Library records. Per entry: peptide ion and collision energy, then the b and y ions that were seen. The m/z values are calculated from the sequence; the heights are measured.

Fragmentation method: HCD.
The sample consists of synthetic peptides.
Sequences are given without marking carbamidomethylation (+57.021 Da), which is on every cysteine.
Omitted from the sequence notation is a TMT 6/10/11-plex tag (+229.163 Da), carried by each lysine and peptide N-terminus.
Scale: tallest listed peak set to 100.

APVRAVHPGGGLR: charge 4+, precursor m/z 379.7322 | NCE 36
1) 175.119;15 y1
2) 278.664;22 y6++
3) 288.203;1 y2
4) 301.207;19 b1
5) 327.218;28 b4++
6) 345.224;2 y3
7) 362.737;17 b5++
8) 402.246;18 y4
9) 412.271;17 b6++
10) 459.267;100 y5
11) 480.801;18 b7++
12) 497.328;5 b3
13) 556.320;17 y6
14) 653.430;1 b4
15) 724.467;2 b5
16) 823.535;6 b6

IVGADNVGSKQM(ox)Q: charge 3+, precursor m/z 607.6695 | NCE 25
1) 147.076;45 y1
2) 294.112;31 y2
3) 343.254;9 b1
4) 422.170;17 y3
5) 433.734;8 y5++
6) 442.323;9 b2
7) 462.245;33 y6++
8) 511.779;11 y7++
9) 570.381;14 b4
10) 685.408;32 b5
11) 700.419;66 b10++
12) 764.448;50 b11++
13) 779.428;9 y4
14) 799.451;100 b6
15) 837.966;25 b12++
16) 866.460;16 y5
17) 898.520;23 b7
18) 923.482;74 y6
19) 955.541;12 b8

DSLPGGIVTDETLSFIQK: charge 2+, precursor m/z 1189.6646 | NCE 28
1) 345.197;17 b1
2) 376.276;20 y1
3) 432.229;15 b2
4) 504.334;20 y2
5) 545.313;100 b3
6) 617.418;13 y3
7) 642.366;4 b4
8) 699.387;3 b5
9) 755.422;2 y11++
10) 756.409;7 b6
11) 764.487;7 y4
12) 851.519;16 y5
13) 869.493;22 b7
14) 917.512;28 y15++
15) 964.603;7 y6
16) 968.561;17 b8
17) 1065.651;9 y7
18) 1069.609;5 b9
19) 1184.636;23 b10
20) 1194.693;26 y8
21) 1309.720;4 y9
22) 1313.679;6 b11
23) 1410.768;12 y10
24) 1509.836;14 y11
25) 1527.810;5 b13
26) 1614.842;3 b14
27) 1834.016;19 y15